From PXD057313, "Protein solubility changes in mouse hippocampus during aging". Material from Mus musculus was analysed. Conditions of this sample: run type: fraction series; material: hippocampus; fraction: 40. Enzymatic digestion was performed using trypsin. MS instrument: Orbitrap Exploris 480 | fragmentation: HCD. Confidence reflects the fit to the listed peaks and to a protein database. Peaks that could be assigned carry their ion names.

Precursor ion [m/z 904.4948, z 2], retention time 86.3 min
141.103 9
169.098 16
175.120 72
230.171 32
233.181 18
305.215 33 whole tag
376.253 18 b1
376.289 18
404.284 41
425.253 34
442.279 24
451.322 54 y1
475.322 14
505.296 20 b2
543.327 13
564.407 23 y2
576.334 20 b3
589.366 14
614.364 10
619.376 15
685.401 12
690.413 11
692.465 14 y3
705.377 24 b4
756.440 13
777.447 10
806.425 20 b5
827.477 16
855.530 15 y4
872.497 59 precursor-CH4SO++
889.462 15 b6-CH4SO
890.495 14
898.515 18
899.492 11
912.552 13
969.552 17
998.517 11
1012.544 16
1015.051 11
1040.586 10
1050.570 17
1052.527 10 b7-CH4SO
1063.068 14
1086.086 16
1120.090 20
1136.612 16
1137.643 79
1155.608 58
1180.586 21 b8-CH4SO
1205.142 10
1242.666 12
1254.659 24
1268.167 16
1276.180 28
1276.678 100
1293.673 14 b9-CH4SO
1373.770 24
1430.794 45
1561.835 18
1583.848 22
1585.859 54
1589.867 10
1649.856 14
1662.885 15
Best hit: (tmtpro)-AEAETM(ox)YQIK(tmtpro) 0.90
PTMs: a TMTpro tag on the N-terminus, oxidation on M6 and a TMTpro tag on K10 | Theoretical neutral mass: 1806.9683 Da | Precursor mass error: +3.7 ppm | Share of listed intensity explained: 24% | Taxon: Mus musculus | Residues whose order the peaks leave open: none